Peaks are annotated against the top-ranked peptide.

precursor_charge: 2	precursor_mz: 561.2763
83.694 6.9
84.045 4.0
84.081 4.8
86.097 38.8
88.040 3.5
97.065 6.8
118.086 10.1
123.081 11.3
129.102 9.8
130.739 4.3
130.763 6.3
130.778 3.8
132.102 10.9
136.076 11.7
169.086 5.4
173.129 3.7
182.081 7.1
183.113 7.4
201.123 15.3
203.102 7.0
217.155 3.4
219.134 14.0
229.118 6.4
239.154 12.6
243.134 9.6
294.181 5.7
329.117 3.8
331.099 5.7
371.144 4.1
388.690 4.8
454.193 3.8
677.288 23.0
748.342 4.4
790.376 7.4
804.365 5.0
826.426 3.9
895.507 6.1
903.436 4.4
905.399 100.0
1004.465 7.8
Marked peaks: 905.399 [b7], 86.097 [imm. L/I], 677.288 [b5], 201.123 [DL-CO internal], 118.086 [y1], 1004.465 [b8], 790.376 [b6], 229.118 [DL internal], 84.045 [imm. E-H2O], 88.040 [imm. D], 217.155 [y2]
Candidate sequences:
1) REEFDLDVV, probability 0.98
Calculated monoisotopic mass: 1120.5401 Da; Matched intensity: 53%; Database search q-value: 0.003; Neutral mass: 1120.538 Da; Stretches of unproven order: R1-D5

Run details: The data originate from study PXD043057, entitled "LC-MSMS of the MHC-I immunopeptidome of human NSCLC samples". The biological source of the sample is Homo sapiens. Experimental condition: material: lung tumor tissue; clinical group: non-small cell lung carcinoma; extract: MHC class I immunoprecipitation (W6/32), eluted peptides. Data were acquired on peptides that had not been treated with a protease. Run on orbitrap.